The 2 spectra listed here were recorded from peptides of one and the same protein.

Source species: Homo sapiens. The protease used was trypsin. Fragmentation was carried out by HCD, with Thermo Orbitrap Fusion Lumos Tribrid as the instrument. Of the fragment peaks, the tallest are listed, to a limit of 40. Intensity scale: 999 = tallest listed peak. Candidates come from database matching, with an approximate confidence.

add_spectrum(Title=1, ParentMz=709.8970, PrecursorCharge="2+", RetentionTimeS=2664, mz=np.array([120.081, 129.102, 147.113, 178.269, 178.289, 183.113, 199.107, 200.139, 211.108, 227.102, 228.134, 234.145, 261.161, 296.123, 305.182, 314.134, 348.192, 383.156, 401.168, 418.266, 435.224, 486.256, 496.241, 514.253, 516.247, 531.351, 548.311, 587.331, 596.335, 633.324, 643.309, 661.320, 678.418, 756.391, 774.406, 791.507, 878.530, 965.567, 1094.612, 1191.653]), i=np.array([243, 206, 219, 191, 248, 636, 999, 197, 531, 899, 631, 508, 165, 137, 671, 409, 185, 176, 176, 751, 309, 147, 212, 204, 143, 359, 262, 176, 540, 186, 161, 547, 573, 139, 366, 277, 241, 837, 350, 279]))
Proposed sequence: LNPESSLFIIASK, confident, 99%
Ion assignments: 147.113 y1, 234.145 y2, 305.182 y3, 418.266 y4, 531.351 y5, 678.418 y6, 791.507 y7, 878.530 y8, 965.567 y9, 1094.612 y10, 1191.653 y11, 596.335 y11++, 228.134 b2, 129.102 y1-H2O, 587.331 y11-H2O++, 211.108 b2-NH3, 200.139 a2, 199.107 internal PE-CO, 227.102 internal PE, 261.161 internal LF, 296.123 internal PES-H2O, 314.134 internal PES, 348.192 internal SLF, 401.168 internal PESS, 435.224 internal SSLF, 514.253 internal PESSL, 661.320 internal PESSLF, 120.081 immonium F

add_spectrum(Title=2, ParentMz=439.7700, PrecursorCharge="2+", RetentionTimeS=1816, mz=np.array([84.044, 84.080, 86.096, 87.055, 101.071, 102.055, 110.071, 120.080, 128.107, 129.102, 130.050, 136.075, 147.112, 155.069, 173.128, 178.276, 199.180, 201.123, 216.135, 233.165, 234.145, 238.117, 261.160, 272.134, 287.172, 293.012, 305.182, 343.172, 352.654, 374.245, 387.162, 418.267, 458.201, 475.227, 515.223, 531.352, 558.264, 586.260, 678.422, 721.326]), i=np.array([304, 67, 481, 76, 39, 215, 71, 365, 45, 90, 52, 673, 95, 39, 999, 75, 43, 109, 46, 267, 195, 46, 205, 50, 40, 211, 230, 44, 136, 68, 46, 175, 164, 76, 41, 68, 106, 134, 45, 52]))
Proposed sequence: SLFIIASK, confident, 99%
Ion assignments: 147.112 y1, 234.145 y2, 305.182 y3, 418.267 y4, 531.352 y5, 678.422 y6, 201.123 b2, 129.102 y1-H2O, 216.135 y2-H2O, 287.172 y3-H2O, 173.128 a2, 233.165 internal LF-CO, 261.160 internal LF, 374.245 internal LFI, 84.080 immonium K-NH3, 86.096 immonium L/I, 120.080 immonium F

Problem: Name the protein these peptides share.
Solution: Glucose-6-phosphate isomerase (GPI, P06744).

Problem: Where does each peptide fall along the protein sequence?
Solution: LNPESSLFIIASK (199-211), SLFIIASK (204-211).

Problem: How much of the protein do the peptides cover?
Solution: They account for 13 of the protein's 558 residues (2%).